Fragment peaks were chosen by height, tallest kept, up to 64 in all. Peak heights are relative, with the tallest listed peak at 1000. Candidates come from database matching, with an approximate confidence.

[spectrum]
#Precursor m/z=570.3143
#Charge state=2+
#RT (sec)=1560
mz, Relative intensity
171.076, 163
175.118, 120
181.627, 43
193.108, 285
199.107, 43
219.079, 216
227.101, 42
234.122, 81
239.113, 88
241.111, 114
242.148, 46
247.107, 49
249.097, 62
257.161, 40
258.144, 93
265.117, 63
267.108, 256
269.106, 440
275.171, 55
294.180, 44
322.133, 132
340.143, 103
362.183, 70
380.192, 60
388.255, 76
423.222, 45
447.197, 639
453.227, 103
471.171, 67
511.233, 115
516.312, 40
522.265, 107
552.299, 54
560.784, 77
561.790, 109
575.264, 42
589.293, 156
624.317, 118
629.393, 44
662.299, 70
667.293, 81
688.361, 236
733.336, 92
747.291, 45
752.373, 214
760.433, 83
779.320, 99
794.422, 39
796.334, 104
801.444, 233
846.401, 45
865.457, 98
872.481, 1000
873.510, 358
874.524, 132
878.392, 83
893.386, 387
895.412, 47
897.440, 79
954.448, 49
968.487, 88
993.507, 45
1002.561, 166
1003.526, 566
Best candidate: HELMIQLQK (99%)
Modifications: none
Theoretical neutral mass: 1138.6169 Da
Intensity explained: 23%
Cleavages seen: 8 of 8
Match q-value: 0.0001
Taxon: Saccharomyces cerevisiae
Order taken from the database: none
Fragment assignments: 275.171 y2; 388.255 y3; 516.312 y4; 629.393 y5; 760.433 y6; 873.510 y7; 1002.561 y8; 267.108 b2; 380.192 b3; 511.233 b4; 624.317 b5; 752.373 b6; 865.457 b7; 993.507 b8; 257.161 y2-H2O; 258.144 y2-NH3; 249.097 b2-H2O; 362.183 b3-H2O; 239.113 a2
Probably mixed in: HMAIVGELDR, 2+, precursor 570.79. Ions: 175.118 y1; 269.106 b2; 340.143 b3; 453.227 b4; 589.293 y5; 688.361 y6; 801.444 y7; 872.481 y8; 1003.526 y9

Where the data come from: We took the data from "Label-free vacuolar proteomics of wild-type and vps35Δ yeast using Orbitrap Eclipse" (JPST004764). Sample from Saccharomyces cerevisiae. Sample conditions: strain: BY4741; material: isolated vacuoles; genotype: vps35 deletion; time: stationary phase. Proteins were digested with trypsin. The measurements used Orbitrap Eclipse as the mass spectrometer and HCD for fragmentation.